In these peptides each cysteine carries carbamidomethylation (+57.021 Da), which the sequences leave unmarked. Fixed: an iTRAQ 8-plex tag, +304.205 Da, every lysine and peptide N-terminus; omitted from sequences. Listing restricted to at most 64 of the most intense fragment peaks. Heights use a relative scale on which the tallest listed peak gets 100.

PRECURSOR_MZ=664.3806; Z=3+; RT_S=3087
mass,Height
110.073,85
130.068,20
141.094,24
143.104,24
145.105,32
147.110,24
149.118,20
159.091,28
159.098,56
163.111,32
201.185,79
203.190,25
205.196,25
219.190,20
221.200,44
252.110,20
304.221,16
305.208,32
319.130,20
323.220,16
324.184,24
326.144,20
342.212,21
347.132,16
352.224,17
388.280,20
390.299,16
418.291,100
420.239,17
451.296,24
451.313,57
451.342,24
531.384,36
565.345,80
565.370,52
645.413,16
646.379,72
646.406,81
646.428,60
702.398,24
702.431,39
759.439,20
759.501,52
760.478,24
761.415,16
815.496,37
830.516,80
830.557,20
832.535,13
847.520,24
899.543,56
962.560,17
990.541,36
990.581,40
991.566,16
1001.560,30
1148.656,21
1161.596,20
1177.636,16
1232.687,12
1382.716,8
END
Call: LLDIACWLHNK
Match confidence: 0.99
Formula: C77[13C]14H147N23[15N]2O22S | Calculated monoisotopic mass: 1990.1284 Da | Mass error: -4.2 ppm | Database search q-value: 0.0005 | Order not fixed by the main ion series: none
Assignments: 110.073 = immonium H | 159.091 = immonium W | 305.208 = tag ion | 390.299 = a1 | 418.291 = b1 | 451.313 = y1 | 531.384 = b2 | 565.370 = y2 | 646.406 = b3 | 702.431 = y3 | 759.501 = b4 | 815.496 = y4 | 830.516 = b5 | 962.560 = a6 | 990.541 = b6 | 1001.560 = y5 | 1161.596 = y6

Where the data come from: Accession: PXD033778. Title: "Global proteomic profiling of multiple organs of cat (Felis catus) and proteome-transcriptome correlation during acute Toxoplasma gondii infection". Source species: Felis catus. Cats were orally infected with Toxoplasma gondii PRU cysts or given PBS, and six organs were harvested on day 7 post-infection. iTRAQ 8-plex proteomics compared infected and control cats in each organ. Recorded for this sample: time: 7 days post-infection. Digestion protease: trypsin. Mass spectrometer: TripleTOF 5600.